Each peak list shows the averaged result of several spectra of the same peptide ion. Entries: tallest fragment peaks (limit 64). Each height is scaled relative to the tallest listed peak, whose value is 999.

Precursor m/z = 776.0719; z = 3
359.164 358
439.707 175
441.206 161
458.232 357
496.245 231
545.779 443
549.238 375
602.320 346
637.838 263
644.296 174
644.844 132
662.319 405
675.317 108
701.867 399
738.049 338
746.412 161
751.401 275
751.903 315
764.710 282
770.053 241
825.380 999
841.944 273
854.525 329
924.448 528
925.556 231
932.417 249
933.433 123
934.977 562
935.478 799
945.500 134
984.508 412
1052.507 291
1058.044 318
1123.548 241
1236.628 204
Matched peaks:
- 825.380: y6
- 935.478: y16^2+ isotope
- 934.977: y16^2+
- 924.448: y7
- 545.779: b10^2+
- 984.508: y17^2+
- 662.319: y5
- 701.867: b13^2+
- 549.238: y4
- 359.164: b3
- 458.232: b4
- 602.320: b11^2+
- 738.049: y19^3+
- 1058.044: y18^2+
- 751.903: b14^2+ isotope
- 1052.507: y8
- 751.401: b14^2+
- 841.944: y14^2+
- 637.838: b12^2+
- 1123.548: y9
- 770.053: parent-18^3+
- 496.245: b9^2+
- 1236.628: y10
- 439.707: b8^2+
- 644.296: b6
- 441.206: b4-17
Assignment: NPFVGEPHLVLAQVYLNMER (99%)
PTMs: none | Elemental formula: C106H164N28O29S | Matched intensity: 84% | Bond coverage: 14 of 19

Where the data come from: Sample from Zea mays. Fragmentation was carried out by CID.